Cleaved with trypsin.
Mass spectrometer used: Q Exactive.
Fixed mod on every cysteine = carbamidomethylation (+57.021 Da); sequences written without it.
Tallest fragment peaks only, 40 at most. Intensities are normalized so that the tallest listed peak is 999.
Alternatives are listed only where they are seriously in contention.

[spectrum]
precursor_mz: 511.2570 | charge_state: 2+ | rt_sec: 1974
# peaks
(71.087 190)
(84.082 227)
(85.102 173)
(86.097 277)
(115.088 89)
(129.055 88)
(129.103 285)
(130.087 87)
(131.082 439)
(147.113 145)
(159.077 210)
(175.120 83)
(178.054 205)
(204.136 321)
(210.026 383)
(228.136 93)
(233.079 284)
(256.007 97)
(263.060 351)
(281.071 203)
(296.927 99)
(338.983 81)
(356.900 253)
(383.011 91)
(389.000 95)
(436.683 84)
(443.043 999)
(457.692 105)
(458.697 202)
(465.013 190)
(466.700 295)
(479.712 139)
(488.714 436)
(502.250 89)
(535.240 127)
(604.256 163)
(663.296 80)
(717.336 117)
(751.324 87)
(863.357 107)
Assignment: SRACELTGK (0.90)
Modified residues: only the fixed ones; Elemental formula: C40H72N14O15S; Calculated monoisotopic mass: 1020.5022 Da; Error: -2.7 ppm; Bonds covered: 4 of 8; Measured neutral mass: 1020.499 Da
Interpreted peaks:
84.082 Imm-K-NH3
86.097 Imm-L/I
129.103 y1-H2O+
130.087 y1-NH3+
147.113 y1+
204.136 y2+
502.250 p-H2O++
604.256 b5+
717.336 b6+